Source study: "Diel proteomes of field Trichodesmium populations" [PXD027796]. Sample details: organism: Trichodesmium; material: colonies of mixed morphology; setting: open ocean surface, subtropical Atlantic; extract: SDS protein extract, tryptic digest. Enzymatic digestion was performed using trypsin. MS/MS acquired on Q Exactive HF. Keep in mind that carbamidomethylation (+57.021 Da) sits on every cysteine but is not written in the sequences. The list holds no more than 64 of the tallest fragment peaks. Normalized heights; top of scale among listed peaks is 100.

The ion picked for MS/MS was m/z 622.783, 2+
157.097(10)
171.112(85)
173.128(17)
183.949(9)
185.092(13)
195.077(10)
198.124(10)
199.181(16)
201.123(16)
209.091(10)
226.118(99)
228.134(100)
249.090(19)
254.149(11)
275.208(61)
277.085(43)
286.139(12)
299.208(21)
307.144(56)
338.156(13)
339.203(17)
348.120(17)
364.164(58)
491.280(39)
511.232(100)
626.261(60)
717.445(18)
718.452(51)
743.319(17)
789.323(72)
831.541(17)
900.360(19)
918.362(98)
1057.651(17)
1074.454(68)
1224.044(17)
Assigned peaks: 307.144: y2 +CK, 364.164: y3 +G, 511.232: y4 +F, 626.261: y5 +D, 789.323: y6 +Y, 918.362: y7 +E, 1074.454: y9 +GV, 171.112: b2 +GL, 228.134: b3 +G, 900.360: y7-H2O, 157.097: internal-GV, 286.139: internal-GVE
Peptide candidates:
1. GLGVEYDFGCK (0.99)
Chemical formula: C55H81N13O18S | Calculated monoisotopic mass: 1243.5543 Da | Matched intensity: 56% | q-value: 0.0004 | Stretches of unproven order: G1-L2, C10-K11